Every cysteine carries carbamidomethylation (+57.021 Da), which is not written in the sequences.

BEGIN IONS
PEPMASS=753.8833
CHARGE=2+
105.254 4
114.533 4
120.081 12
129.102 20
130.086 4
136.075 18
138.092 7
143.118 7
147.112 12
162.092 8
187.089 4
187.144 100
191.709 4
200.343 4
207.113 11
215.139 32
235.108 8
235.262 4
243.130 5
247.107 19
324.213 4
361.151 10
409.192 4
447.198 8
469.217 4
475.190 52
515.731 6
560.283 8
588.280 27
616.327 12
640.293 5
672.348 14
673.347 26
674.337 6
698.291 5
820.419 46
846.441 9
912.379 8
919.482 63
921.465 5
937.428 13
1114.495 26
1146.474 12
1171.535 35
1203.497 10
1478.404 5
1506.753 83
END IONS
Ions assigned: 147.11: y1, 616.33: y5, 673.35: y6, 820.42: y7, 919.48: y8, 247.11: b2, 361.15: b3, 475.19: b4, 588.28: b5, 129.10: y1-H2O, 130.09: y1-NH3, 162.09: a1, 447.20: a4, 560.28: a5, 1506.75: precursor, 120.08: immonium F, 136.08: immonium Y
Proposed sequence: [+26.0157]-YGNNIVFGPDKEK
Confidence in the match: 85%
PTMs: an acetaldehyde adduct on the N-terminus
Precursor mass error: +0.4 ppm
Explained intensity: 54%
Bonds covered: 8 of 12
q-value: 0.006
Taxon: Flavobacterium johnsoniae

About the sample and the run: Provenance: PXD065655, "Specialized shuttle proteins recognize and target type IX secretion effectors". Sample source (organism): Flavobacterium johnsoniae. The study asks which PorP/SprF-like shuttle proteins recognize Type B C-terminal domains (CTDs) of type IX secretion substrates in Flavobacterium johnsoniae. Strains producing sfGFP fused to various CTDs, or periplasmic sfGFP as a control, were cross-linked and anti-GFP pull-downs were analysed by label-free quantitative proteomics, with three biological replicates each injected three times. Sample details: strain: CJ1827 (streptomycin-resistant derivative of ATCC 17061); material: cell lysate; medium: Casitone Yeast Extract (CYE); extract: anti-GFP co-immunoprecipitation after DSSO cross-linking. The digest was prepared with trypsin. Analysis was carried out on Q Exactive Plus. Charge deconvolution was applied to those fragments whose charge was readable.